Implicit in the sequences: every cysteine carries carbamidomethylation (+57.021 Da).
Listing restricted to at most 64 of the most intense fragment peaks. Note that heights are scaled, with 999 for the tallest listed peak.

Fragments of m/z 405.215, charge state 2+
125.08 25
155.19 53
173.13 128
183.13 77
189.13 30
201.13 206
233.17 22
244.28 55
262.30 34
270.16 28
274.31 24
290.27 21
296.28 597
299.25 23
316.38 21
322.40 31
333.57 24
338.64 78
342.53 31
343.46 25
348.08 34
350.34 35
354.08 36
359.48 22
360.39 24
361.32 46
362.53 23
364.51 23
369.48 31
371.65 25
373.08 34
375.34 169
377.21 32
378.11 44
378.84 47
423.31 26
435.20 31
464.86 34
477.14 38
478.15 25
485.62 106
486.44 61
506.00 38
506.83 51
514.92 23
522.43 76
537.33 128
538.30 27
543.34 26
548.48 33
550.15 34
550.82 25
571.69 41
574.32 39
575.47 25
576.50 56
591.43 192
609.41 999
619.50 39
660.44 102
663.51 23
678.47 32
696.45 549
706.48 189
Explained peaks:
y_2 +DK: 262.30
y_3 +I: 375.34
y_4 +F: 522.43
y_5 +S: 609.41
y_6 +S: 696.45
b_2 +LS: 201.13
b_5 +SFI: 548.48
b_6 +D: 663.51
y_5-H2O: 591.43
y_5-H2O 2+: 296.28
y_6-H2O: 678.47
b_2-H2O: 183.13
b_3-H2O: 270.16
a_2: 173.13
Call: LSSFIDK
Confidence in the match: confident
Formula: C37H60N8O12 | Theoretical neutral mass: 808.4331 Da | Protein: Vitamin D-binding protein (GC, P02774) | Species: Homo sapiens | Neutral mass: 808.415 Da

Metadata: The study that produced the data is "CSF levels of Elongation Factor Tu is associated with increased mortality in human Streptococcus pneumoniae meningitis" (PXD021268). Derived from Homo sapiens. The digestion used trypsin. Run on LTQ Orbitrap, fragmented with CID. Fragment masses are of low resolution, good to about 0.5 m/z.